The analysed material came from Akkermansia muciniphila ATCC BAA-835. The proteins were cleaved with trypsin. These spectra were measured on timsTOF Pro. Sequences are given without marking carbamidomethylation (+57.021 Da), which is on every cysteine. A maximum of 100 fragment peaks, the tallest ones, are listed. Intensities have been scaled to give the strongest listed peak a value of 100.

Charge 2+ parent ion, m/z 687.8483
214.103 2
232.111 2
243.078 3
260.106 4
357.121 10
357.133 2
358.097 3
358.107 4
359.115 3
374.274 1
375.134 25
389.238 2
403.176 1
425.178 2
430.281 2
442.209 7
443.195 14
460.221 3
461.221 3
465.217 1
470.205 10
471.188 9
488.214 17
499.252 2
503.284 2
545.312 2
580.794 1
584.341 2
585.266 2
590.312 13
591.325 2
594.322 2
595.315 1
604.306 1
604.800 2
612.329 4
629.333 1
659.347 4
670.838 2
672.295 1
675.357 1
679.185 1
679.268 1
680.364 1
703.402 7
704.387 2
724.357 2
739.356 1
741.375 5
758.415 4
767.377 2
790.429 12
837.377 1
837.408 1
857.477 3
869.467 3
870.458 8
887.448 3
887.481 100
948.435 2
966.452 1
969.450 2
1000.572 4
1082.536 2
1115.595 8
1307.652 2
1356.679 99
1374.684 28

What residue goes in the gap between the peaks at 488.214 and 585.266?
The two peaks differ by 97.052; this matches proline (P), residue mass 97.053.

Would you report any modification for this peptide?
No, none.

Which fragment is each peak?
a2: 232.111
b2-NH3: 243.078
b2: 260.106
b3-H2O: 357.121
b3-NH3: 358.107
b3: 375.134
y3: 389.238
a4: 460.221
b4-H2O: 470.205
b4-NH3: 471.188
b4: 488.214
int. PSISN: 499.252
y4: 503.284
b5: 585.266
y5: 590.312
b6: 672.295
y6: 703.402
b7-H2O: 767.377
y7: 790.429
y8-H2O: 869.467
y8-NH3: 870.458
y8: 887.481
y9: 1000.572
y10: 1115.595
p: 1374.684

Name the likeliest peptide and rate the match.
QMDIPSISNLEK
Confidence in the match: 99%